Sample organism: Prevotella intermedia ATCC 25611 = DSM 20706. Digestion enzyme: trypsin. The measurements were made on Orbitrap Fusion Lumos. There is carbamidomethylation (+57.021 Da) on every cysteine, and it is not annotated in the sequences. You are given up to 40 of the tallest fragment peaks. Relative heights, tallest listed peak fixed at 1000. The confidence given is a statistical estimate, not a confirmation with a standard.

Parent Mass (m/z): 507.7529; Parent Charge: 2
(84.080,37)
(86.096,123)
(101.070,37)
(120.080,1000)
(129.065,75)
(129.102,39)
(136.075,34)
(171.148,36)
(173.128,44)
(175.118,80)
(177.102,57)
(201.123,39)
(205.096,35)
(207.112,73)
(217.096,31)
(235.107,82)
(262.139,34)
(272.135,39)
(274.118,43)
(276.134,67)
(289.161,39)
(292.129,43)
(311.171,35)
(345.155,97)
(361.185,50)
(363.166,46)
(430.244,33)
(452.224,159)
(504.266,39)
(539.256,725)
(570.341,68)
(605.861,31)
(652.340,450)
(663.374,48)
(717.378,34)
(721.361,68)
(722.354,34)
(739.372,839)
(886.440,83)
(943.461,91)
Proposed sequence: AGFSLSYNR [99%]
Chemical formula: C45H67N13O14; Precursor mass error: -1.8 ppm; Matched intensity: 91%; Bonds covered: 8 of 8; Precursor neutral mass: 1013.491 Da
What each peak is: y1 = 175.118 | y2 = 289.161 | y3 = 452.224 | y4 = 539.256 | y5 = 652.340 | y6 = 739.372 | y7 = 886.440 | y8 = 943.461 | b2 = 129.065 | b3 = 276.134 | b4 = 363.166 | y2-NH3 = 272.135 | y6-H2O = 721.361 | y6-H2O++ = 361.185 | b4-H2O = 345.155 | a2 = 101.070 | int(SL-CO) = 173.128 | int(GF-CO) = 177.102 | int(SL) = 201.123 | int(GF) = 205.096 | int(FS-CO) = 207.112 | int(FS-H2O) = 217.096 | int(FS) = 235.107 | int(GFS-H2O) = 274.118 | int(GFS) = 292.129 | imm L/I = 86.096 | imm F = 120.080 | imm Y = 136.075